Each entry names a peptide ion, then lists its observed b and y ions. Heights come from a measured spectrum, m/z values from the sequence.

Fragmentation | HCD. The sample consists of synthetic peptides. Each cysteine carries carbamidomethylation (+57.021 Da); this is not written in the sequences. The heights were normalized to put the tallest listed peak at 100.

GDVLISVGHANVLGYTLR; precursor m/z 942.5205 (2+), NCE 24
- (175.119,13) y1+
- (272.124,28) b3+
- (288.203,2) y2+
- (385.208,62) b4+
- (389.251,10) y3+
- (498.292,27) b5+
- (585.324,18) b6+
- (600.828,6) y11++
- (609.336,29) y5+
- (650.362,9) y12++
- (684.393,3) b7+
- (693.878,47) y13++
- (722.420,19) y6+
- (741.414,4) b8+
- (806.962,24) y15++
- (821.488,9) y7+
- (856.496,66) y16++
- (878.473,25) b9+
- (935.531,36) y8+
- (949.510,22) b10+
- (1006.568,38) y9+
- (1063.553,4) b11+
- (1143.627,42) y10+
- (1162.621,13) b12+
- (1200.648,100) y11+
- (1275.706,13) b13+
- (1299.717,22) y12+
- (1332.727,4) b14+
- (1386.749,55) y13+

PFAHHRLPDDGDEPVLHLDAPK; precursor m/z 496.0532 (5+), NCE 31
- (147.113,14) y1+
- (244.166,32) y2+
- (245.128,8) b2+
- (287.161,2) b7+++
- (315.203,26) y3+
- (316.166,10) b3+
- (330.531,23) y9+++
- (340.690,24) y6++
- (357.854,15) b9+++
- (373.696,7) b6++
- (396.197,21) b10+++
- (397.232,19) y7++
- (415.204,9) b11+++
- (430.230,26) y4+
- (446.766,10) y8++
- (453.224,10) b4+
- (453.546,24) b12+++
- (469.237,2) y13+++
- (478.764,2) b8++
- (495.293,62) y9++
- (536.278,25) b9++
- (543.314,28) y5+
- (590.283,5) b5+
- (593.791,27) b10++
- (617.327,5) y11++
- (622.302,24) b11++
- (629.658,2) y17+++
- (645.315,2) b17+++
- (645.838,6) y12++
- (679.815,100) b12++
- (703.352,4) y13++
- (721.352,9) b19+++
- (744.337,34) b13++
- (792.863,3) b14++
- (793.457,32) y7+
- (842.397,5) b15++
- (859.469,8) b7+
- (892.525,7) y8+
- (898.939,3) b16++
- (989.578,5) y9+

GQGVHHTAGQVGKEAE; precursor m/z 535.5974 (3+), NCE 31
- (148.060,29) y1+
- (186.087,62) b2+
- (219.098,17) y2+
- (243.109,16) b3+
- (308.651,2) b6++
- (316.666,9) y6++
- (342.177,5) b4+
- (348.140,5) y3+
- (359.175,14) b7++
- (380.695,15) y7++
- (394.694,27) b8++
- (409.206,2) y8++
- (423.204,16) b9++
- (444.725,2) y9++
- (476.235,9) y4+
- (479.236,10) b5+
- (487.234,56) b10++
- (495.249,3) y10++
- (533.257,83) y5+
- (536.768,20) b11++
- (563.778,13) y11++
- (565.279,8) b12++
- (616.295,11) b6+
- (629.326,4) b13++
- (632.325,75) y6+
- (681.842,6) y13++
- (693.847,11) b14++
- (710.352,100) y14++
- (717.343,4) b7+
- (729.366,9) b15++
- (760.384,6) y7+
- (788.380,12) b8+
- (817.405,25) y8+
- (845.401,9) b9+
- (888.442,11) y9+
- (973.460,8) b10+
- (989.490,7) y10+
- (1072.528,2) b11+
- (1126.549,5) y11+

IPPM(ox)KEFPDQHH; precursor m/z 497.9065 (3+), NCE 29
- (156.077,46) y1+
- (211.144,22) b2+
- (293.136,5) y2+
- (317.141,19) y5++
- (390.675,3) y6++
- (421.194,10) y3+
- (519.244,3) y8++
- (536.221,6) y4+
- (592.761,6) y9++
- (600.292,3) b10++
- (633.274,30) y5+
- (641.288,100) y10++
- (689.814,37) y11++
- (780.342,8) y6+
- (909.385,3) y7+
- (1037.480,6) y8+

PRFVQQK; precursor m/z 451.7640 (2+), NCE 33
- (147.113,87) y1+
- (250.653,5) b4++
- (254.161,28) b2+
- (275.171,15) y2+
- (314.682,27) b5++
- (378.711,6) b6++
- (401.230,21) b3+
- (500.298,61) b4+
- (628.357,100) b5+
- (649.367,8) y5+
- (756.415,32) b6+

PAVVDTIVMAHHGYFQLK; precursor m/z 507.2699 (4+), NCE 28
- (147.113,7) y1+
- (169.097,7) b2+
- (260.197,6) y2+
- (268.166,13) b3+
- (367.234,9) b4+
- (388.255,2) y3+
- (444.229,8) y11+++
- (446.737,5) y7++
- (482.261,17) b5+
- (515.267,15) y8++
- (535.324,3) y4+
- (550.785,21) y9++
- (583.309,31) b6+
- (616.306,60) y10++
- (665.840,100) y11++
- (696.393,7) b7+
- (698.387,2) y5+
- (722.382,9) y12++
- (746.374,2) b14++
- (755.409,14) y6+
- (830.419,2) y14++
- (879.953,2) y15++
- (892.468,17) y7+
- (1029.526,2) y8+
- (1100.564,2) y9+

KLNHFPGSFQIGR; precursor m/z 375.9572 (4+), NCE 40
- (165.101,4) b4+++
- (173.116,2) y3++
- (175.119,69) y1+
- (232.140,100) y2+
- (242.186,2) b2+
- (247.148,2) b4++
- (320.682,4) b5++
- (345.224,87) y3+
- (356.229,2) b3+
- (369.208,2) b6++
- (397.719,10) b7++
- (441.235,8) b8++
- (473.283,11) y4+
- (493.288,31) b4+
- (640.357,26) b5+
- (764.405,2) y7+
- (794.431,3) b7+
- (881.463,4) b8+

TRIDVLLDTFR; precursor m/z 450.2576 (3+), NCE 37
- (175.119,14) y1+
- (243.637,1) b4++
- (258.156,4) b2+
- (322.187,5) y2+
- (371.240,1) b3+
- (423.235,33) y3+
- (486.267,100) b4+
- (538.262,37) y4+
- (585.336,49) b5+
- (651.346,25) y5+
- (698.420,19) b6+
- (764.430,2) y6+